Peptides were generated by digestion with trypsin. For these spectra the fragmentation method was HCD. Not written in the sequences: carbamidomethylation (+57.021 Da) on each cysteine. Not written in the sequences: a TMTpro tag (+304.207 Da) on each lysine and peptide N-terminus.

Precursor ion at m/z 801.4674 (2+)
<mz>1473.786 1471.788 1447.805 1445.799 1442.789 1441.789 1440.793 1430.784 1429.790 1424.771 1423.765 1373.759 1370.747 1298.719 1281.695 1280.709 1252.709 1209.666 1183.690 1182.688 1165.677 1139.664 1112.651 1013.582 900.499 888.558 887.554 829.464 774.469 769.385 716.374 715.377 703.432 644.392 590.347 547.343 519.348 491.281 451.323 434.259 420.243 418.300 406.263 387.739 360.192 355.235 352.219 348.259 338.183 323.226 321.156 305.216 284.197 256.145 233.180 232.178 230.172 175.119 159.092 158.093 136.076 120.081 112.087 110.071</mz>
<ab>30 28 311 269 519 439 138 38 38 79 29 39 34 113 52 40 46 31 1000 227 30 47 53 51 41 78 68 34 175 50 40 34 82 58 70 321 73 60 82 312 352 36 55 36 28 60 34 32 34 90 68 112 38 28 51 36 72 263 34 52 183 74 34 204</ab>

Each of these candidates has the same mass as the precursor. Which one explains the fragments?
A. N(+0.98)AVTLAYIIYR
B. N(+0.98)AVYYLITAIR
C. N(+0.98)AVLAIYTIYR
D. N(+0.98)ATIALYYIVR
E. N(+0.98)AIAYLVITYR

C = N(+0.98)AVLAIYTIYR. Matched fragment ions of the b and y series: 6 for A, 5 for B, 10 for C, 4 for D and 5 for E.

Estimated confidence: almost certain
Assigned peaks: 112.087 = immonium R-NH3, 136.076 = immonium Y, 158.093 = y1-NH3, 175.119 = y1, 284.197 = int AVL, 305.216 = cleaved tag, 321.156 = y2-NH3, 338.183 = y2, 355.235 = int AVLA, 420.243 = b1, 491.281 = b2, 590.347 = b3, 703.432 = b4, 715.377 = y5, 774.469 = b5, 887.554 = b6, 1182.688 = y10